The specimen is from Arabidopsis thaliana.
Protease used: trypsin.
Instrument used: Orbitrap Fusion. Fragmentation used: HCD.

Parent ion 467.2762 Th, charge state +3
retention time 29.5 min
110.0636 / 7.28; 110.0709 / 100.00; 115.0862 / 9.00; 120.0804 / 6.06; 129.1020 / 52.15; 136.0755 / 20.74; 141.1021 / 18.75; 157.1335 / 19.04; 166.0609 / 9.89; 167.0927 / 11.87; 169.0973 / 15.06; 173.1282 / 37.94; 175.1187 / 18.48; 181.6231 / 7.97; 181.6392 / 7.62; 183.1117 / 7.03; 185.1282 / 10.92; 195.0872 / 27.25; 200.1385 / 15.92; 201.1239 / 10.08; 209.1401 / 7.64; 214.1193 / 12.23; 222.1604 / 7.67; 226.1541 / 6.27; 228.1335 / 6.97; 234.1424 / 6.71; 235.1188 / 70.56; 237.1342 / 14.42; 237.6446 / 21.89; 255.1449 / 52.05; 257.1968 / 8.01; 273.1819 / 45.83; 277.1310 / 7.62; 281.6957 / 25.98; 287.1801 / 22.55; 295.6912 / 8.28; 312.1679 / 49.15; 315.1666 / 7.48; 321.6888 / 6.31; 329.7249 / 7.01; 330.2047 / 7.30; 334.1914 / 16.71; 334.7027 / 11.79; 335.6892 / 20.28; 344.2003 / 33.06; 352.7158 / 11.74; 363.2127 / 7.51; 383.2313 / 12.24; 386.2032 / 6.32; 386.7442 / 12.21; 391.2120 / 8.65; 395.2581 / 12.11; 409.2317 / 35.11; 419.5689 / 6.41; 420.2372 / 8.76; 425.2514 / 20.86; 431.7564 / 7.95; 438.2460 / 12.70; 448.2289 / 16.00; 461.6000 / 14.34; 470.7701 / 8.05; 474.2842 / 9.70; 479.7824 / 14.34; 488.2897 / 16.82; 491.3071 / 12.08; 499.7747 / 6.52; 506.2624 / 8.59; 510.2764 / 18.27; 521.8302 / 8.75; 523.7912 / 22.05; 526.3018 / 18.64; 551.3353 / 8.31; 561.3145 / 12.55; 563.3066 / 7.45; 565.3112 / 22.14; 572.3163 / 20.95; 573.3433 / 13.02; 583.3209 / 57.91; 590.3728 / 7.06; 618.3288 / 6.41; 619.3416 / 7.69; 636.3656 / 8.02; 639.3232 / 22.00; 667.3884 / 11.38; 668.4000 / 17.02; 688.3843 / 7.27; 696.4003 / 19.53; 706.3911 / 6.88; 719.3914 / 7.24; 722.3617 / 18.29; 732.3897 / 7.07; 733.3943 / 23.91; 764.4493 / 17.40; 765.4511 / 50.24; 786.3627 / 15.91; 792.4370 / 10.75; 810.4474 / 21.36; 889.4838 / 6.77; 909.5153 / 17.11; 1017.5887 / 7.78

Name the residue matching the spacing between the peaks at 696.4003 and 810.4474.
The observed gap, 114.0471, agrees with the residue mass of asparagine (N), 114.0429.

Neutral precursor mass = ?
The expression (m/z − 1.00728) × 3 evaluates to 1398.807 Da.

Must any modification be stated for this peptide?
No.

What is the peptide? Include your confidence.
KKPHVNIGTIGHV
Probability correct: 99%

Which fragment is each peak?
110.0709 imm H; 129.1020 b2^2+; 167.0927 GH-28 internal; 195.0872 GH internal; 200.1385 NI-28 internal; 214.1193 VN internal; 226.1541 KP internal; 228.1335 NI internal; 235.1188 PH internal; 237.1342 y2-18; 237.6446 b4-17^2+; 255.1449 y2; 257.1968 b2; 287.1801 b5-17^2+; 295.6912 b5^2+; 312.1679 y3; 344.2003 b6-17^2+; 352.7158 b6^2+; 363.2127 KPH internal; 386.2032 NIGT internal; 425.2514 y4; 448.2289 PHVN internal; 461.6000 prec-17^3+; 474.2842 b4-17; 479.7824 b9-17^2+; 488.2897 b9^2+; 491.3071 b4; 523.7912 y10^2+; 526.3018 y5; 561.3145 PHVNI internal; 563.3066 y11-18^2+; 565.3112 y6-18; 572.3163 y11^2+; 573.3433 b11^2+; 583.3209 y6; 590.3728 b5; 636.3656 y12^2+; 696.4003 y7; 792.4370 y8-18; 810.4474 y8; 909.5153 y9

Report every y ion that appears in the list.
y2, y3, y4, y5, y6, y7, y8, y9, y10, y11 and y12.

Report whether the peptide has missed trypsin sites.
1, after K1.

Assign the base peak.
The peak at m/z 110.0709 is assigned to imm H, which represents the immonium ion of histidine.